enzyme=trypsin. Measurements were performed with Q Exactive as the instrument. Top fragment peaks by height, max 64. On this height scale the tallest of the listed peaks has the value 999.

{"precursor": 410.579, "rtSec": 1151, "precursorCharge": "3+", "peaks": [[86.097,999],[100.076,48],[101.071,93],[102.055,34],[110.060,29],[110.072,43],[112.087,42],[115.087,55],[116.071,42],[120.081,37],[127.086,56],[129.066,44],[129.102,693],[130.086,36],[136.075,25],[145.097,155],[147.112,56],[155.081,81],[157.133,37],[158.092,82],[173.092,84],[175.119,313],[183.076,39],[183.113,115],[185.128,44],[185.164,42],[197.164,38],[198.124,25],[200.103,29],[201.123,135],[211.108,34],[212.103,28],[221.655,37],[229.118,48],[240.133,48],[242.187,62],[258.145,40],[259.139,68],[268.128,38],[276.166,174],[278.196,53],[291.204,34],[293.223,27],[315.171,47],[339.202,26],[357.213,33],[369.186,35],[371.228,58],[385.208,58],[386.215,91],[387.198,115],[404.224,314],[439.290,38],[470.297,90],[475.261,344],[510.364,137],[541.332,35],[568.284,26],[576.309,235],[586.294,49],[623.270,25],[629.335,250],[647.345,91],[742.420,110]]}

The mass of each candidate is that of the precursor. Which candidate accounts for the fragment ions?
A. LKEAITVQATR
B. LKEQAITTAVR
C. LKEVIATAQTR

(C)
For the b and y ions, the match counts are 5 for A, 3 for B and 9 for C.

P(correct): 99%
Ion assignments:
175.119: y1
276.166: y2
404.224: y3
475.261: y4
576.309: y5
647.345: y6
242.187: b2
371.228: b3
470.297: b4
158.092: y1-NH3
259.139: y2-NH3
386.215: y3-H2O
387.198: y3-NH3
629.335: y6-H2O
315.171: y6-H2O++
742.420: y7-H2O
145.097: internal AT-CO
155.081: internal AT-H2O
157.133: internal IA-CO
173.092: internal AT
185.128: internal IA
200.103: internal AQ
201.123: internal EV-CO
211.108: internal EV-H2O
229.118: internal EV
240.133: internal KE-H2O
258.145: internal KE
339.202: internal KEV-H2O
357.213: internal KEV
86.097: imm L/I
101.071: imm Q
102.055: imm E
112.087: imm R-NH3